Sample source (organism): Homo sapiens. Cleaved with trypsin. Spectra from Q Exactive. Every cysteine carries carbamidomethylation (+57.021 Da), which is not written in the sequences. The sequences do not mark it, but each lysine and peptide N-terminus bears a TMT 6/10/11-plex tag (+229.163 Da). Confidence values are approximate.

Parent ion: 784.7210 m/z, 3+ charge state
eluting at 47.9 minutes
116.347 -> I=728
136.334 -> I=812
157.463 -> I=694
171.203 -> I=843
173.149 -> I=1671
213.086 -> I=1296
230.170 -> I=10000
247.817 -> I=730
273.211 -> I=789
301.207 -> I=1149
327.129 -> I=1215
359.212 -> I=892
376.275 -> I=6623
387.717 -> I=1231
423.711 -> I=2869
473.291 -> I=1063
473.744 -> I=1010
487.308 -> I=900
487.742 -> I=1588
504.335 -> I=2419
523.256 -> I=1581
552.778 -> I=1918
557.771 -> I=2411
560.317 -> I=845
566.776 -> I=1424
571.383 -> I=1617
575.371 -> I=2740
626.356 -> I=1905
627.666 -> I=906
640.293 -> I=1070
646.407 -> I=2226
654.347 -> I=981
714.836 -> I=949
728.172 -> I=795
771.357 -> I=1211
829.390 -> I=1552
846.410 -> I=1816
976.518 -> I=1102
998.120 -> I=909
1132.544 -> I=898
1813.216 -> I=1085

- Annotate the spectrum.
  y(1) at 376.28 | y(2) at 504.34 | y(3) at 575.37 | y(4) at 646.41 | y(7) at 976.52 | b(1) at 359.21 | b(5) at 846.41 | b(5)^2 at 423.71 | b(6)^2 at 487.74 | b(7)^2 at 523.26 | b(8) at 1132.54 | b(8)^2 at 566.78 | b(9)^2 at 640.29 | y(2)-NH3 at 487.31 | b(5)-NH3 at 829.39 | b(8)-H2O^2 at 557.77 | internal PD at 213.09 | internal PDN at 327.13 | intact tag at 230.17

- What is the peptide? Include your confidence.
  ERN[Deamidated]TDQASM[Oxidation]PDNTAAQK
Assignment confidence: strong
Other possibilities: nothing close

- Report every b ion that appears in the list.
  b1, b5, b6, b7, b8 and b9.